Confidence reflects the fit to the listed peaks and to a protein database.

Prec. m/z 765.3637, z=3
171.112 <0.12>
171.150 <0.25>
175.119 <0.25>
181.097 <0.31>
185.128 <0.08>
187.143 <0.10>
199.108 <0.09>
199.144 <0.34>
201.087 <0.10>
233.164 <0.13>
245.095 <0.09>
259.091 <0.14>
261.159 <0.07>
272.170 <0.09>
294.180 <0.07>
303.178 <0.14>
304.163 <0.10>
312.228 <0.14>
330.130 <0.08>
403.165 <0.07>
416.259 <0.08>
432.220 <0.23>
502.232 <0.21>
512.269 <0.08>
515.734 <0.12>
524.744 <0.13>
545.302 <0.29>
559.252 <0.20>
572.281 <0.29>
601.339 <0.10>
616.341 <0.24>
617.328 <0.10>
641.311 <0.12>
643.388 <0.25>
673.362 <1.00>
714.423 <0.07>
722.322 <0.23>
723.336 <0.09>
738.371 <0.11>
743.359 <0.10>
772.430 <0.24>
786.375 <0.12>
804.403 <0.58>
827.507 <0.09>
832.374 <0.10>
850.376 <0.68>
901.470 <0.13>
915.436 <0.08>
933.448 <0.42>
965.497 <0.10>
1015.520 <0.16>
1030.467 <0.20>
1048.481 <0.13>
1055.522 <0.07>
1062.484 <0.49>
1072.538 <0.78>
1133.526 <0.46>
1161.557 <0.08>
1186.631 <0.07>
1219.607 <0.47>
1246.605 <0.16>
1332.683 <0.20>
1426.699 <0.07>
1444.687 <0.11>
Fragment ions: 175.12: y1+ +R | 304.16: y2+ +E | 432.22: y3+ +Q | 545.30: y4+ +L | 616.34: y5+ +A | 673.36: y6+ +G | 804.40: y7+ +M | 933.45: y8+ +E | 1062.48: y9+ +E | 1133.53: y10+ +A | 1246.61: y11+ +L | 1444.69: y13+ +PT | 245.10: b2+ +M[Oxidation]P | 403.17: b4+ +SA | 502.23: b5+ +V | 559.25: b6+ +G | 722.32: b7+ +Y | 850.38: b8+ +Q | 1048.48: b10+ +PT | 1161.56: b11+ +L | 915.44: y8-H2O+ | 1426.70: y13-H2O+ | 181.10: b2-CH4SO+ | 786.38: b8-CH4SO+ | 832.37: b8-H2O+ | 1030.47: b10-H2O+ | 171.11: int(AV) | 185.13: int(LA) | 199.11: int(PT) | 201.09: int(AE) | 259.09: int(EE) | 330.13: int(AEE) | 512.27: int(PTLAE) | 641.31: int(PTLAEE)
Potential peptides: {"M[Oxidation]PSAVGYQPTLAEEMGALQER": "98%"}
Mods: oxidation on M1
Error: -1.1 ppm
Bonds covered: 17 of 20
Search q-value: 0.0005
Observed mass: 2293.069 Da
Residues whose order the peaks leave open: M1-P2, S3-A4, P9-T10

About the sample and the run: Recorded for this sample: organism: unclassified Chromatiaceae bacterium; strain: isolate SS13; material: cells. Proteins were cut into peptides with trypsin. MS/MS acquired on Q Exactive HF.